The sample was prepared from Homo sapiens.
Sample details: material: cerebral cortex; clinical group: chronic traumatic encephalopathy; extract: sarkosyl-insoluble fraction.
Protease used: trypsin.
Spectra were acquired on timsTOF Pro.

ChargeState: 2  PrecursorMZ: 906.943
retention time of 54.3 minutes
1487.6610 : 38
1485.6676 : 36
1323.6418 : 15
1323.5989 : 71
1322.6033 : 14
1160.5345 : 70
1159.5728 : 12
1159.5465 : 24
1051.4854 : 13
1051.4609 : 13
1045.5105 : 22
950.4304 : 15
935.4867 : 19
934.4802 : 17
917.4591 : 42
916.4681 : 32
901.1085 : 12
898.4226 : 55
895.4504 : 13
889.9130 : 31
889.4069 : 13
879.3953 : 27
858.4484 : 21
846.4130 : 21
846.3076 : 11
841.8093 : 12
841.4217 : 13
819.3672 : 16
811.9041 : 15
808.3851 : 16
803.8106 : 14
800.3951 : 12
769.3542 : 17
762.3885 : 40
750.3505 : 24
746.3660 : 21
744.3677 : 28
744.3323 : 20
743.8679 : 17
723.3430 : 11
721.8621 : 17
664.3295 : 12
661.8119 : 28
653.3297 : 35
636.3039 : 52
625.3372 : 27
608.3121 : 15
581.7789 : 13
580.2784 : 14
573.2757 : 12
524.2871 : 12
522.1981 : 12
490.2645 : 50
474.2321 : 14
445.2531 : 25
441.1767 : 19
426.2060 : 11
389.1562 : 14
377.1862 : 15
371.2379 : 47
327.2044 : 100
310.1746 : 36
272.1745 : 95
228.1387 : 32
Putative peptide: INVYYN[Ammonia-loss]EATGGNYVPR
Certainty: fair
Could also be: n/a
Precursor neutral mass: 1811.871 Da
Explained peaks: 228.1387 -> b2; 272.1745 -> y2; 310.1746 -> b3-NH3; 327.2044 -> b3; 371.2379 -> y3; 377.1862 -> NVY internal; 426.2060 -> VYY internal; 490.2645 -> b4; 625.3372 -> a5; 636.3039 -> b5-NH3; 653.3297 -> b5; 750.3505 -> b6; 762.3885 -> y7; 846.4130 -> y8-NH3; 879.3953 -> b7; 898.4226 -> p-NH3 2+; 916.4681 -> y9-H2O; 917.4591 -> y9-NH3; 934.4802 -> y9; 935.4867 -> y9 isotope; 950.4304 -> b8; 1045.5105 -> y10-H2O; 1051.4609 -> b9; 1160.5345 -> y11; 1323.5989 -> y12